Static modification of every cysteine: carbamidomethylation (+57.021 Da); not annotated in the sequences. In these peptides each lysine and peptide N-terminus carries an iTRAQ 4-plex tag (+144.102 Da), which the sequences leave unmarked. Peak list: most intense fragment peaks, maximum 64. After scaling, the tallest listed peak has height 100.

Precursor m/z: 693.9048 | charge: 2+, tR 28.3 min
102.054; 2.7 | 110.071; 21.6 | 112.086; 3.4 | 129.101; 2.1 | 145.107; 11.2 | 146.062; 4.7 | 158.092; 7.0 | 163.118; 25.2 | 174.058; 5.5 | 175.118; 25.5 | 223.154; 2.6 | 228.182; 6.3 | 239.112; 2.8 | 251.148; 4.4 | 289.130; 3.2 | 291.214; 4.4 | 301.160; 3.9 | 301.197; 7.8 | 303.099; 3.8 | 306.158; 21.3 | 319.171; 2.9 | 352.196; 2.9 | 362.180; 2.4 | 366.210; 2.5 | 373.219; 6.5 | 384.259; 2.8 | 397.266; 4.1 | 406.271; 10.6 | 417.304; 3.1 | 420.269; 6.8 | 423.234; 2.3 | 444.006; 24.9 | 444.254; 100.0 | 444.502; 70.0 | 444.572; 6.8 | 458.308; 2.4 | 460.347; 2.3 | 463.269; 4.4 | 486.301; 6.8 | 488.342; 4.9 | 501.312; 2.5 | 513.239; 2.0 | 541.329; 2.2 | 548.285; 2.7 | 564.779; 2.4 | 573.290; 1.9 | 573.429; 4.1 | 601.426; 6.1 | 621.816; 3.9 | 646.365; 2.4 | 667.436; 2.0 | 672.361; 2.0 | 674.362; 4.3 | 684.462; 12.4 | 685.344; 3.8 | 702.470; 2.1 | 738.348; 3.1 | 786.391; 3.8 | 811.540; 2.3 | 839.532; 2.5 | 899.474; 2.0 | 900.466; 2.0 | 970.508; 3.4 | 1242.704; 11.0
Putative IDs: {"KALTHLEMR": "very high, 99%"}
Formula: C55[13C]6H107N17[15N]2O15S
Monoisotopic mass: 1385.8057 Da
Share of listed intensity explained: 32%
Source protein: Metastasis-associated protein MTA2 (MTA2, O94776)
Protein positions: 618-626
Observed mass: 1385.795 Da
Residues whose order the peaks leave open: L6-E7
Annotated peaks: y1 at 175.118 | y2 at 306.158 | y4 at 548.285 | y5 at 685.344 | y6 at 786.391 | y7 at 899.474 | y8 at 970.508 | b1 at 417.304 | b2 at 488.342 | b3 at 601.426 | b4 at 702.470 | b5 at 839.532 | b5++ at 420.269 | b7++ at 541.329 | y1-NH3 at 158.092 | y2-NH3 at 289.130 | b4-H2O at 684.462 | a2 at 460.347 | a3 at 573.429 | a5 at 811.540 | internal LTH at 352.196 | internal ALTH at 423.234 | Imm-E at 102.054 | Imm-H at 110.071 | Imm-R-NH3 at 112.086 | whole tag at 145.107 | y7 iso1 at 900.466

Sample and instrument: organism=Homo sapiens. Conditions of this sample: strain: HCT116; material: cells; health: colorectal cancer; itraq mix: metastatic clone (116, 117) vs non-metastatic parent clone (114, 115). The digest was prepared with trypsin. Instrument for these spectra: LTQ Orbitrap Velos.